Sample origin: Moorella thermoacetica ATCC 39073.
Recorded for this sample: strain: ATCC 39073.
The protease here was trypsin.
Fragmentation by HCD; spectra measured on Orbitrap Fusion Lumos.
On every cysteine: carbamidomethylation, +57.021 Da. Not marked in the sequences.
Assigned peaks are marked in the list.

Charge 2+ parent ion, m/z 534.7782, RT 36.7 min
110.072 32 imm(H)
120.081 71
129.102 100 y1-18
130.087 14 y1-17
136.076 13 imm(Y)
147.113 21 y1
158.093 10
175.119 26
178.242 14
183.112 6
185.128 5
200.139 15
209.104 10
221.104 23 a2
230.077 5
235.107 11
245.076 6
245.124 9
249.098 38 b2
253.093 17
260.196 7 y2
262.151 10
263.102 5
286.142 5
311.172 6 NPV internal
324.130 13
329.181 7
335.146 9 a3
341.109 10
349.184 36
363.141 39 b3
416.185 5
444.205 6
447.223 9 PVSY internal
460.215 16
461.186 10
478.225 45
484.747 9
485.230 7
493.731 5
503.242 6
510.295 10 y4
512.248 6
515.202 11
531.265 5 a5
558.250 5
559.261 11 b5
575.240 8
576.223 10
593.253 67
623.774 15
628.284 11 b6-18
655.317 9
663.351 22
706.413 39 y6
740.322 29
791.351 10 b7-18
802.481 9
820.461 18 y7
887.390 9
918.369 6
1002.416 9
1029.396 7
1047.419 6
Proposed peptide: (pyro)-QHNPVSYIK (tentative); alternatively (pyro)-QHNPVSYLK (tentative)